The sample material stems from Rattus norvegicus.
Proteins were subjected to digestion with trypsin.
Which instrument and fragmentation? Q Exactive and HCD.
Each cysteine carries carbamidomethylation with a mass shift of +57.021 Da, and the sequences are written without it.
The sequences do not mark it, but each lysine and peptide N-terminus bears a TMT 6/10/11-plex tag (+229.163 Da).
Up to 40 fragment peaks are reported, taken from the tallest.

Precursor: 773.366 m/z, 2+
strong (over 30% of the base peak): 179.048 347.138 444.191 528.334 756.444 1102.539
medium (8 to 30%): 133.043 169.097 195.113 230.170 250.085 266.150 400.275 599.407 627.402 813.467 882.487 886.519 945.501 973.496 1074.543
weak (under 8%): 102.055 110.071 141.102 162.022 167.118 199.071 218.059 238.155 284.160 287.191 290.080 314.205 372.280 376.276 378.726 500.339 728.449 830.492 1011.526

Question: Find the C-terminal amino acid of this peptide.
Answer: C, cysteine.

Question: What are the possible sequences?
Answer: GLQVEGCEPPAC
P(correct): 99%
Alternative assignments: none

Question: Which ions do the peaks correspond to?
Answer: immonium E = 102.06, immonium C(cam) = 133.04, internal PA-CO = 141.10, internal PP-CO = 167.12, internal PA = 169.10, y1 = 179.05, internal PP = 195.11, internal GC = 218.06, intact tag = 230.17, y2 = 250.09, internal PPA = 266.15, b1 = 287.19, internal CE = 290.08, y3 = 347.14, a2 = 372.28, b2 = 400.28, y4 = 444.19, a3 = 500.34, b3 = 528.33, a4 = 599.41, b4 = 627.40, a5 = 728.45, b5 = 756.44, b6 = 813.47, a7 = 945.50, b7 = 973.50, a8 = 1074.54, b8 = 1102.54

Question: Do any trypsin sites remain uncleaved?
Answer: The peptide contains none.

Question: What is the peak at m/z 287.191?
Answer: The peak at m/z 287.191 belongs to b1, i.e. the first residue (G), charge 1+.

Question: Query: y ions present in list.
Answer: y1, y2, y3 and y4.